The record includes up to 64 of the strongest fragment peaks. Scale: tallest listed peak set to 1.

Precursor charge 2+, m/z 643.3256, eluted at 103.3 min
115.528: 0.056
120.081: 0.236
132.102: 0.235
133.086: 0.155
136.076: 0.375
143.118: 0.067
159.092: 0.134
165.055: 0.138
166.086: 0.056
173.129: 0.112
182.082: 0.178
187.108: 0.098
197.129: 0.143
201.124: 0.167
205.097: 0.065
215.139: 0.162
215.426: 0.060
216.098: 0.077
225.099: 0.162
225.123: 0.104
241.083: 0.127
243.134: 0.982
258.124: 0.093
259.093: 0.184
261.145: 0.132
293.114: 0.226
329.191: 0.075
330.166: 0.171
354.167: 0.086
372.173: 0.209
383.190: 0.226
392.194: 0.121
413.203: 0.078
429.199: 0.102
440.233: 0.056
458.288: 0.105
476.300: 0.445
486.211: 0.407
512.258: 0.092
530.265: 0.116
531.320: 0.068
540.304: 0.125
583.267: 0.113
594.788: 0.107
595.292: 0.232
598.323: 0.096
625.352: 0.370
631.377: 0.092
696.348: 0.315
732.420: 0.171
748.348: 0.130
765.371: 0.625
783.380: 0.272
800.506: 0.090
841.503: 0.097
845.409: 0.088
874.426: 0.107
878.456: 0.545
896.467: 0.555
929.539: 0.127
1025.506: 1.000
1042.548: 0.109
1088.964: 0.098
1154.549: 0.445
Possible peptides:
- SHFNPLSLEEL - very high, 99%
Molecular formula: C58H88N14O19
Precursor mass error: +1.3 ppm
Share of listed intensity explained: 57%
Cleavages seen: 8 of 10
Protein match: Glia-derived nexin (SERPINE2, P07093)
Assigned peaks: F immonium 120.08 | y1 132.10 | LS-28 internal 173.13 | LS internal 201.12 | b2 225.10 | EE-18 internal 241.08 | y2-18 243.13 | EE internal 259.09 | y2 261.15 | SLE internal 330.17 | b7-18^2 383.19 | b7^2 392.19 | b4 486.21 | PLSLE internal 540.30 | b5 583.27 | b6 696.35 | b7-18 765.37 | b7 783.38 | b8-18 878.46 | b8 896.47 | b9 1025.51 | b10 1154.55

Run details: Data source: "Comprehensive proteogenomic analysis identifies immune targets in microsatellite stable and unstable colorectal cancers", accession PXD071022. The sample was obtained from Homo sapiens. Recorded for this sample: material: primary tumor tissue (colon); clinical group: colorectal adenocarcinoma; extract: HLA class I peptides (W6/32 immunoprecipitation). There was no protease digestion in this experiment. Acquisition instrument: Orbitrap Ascend.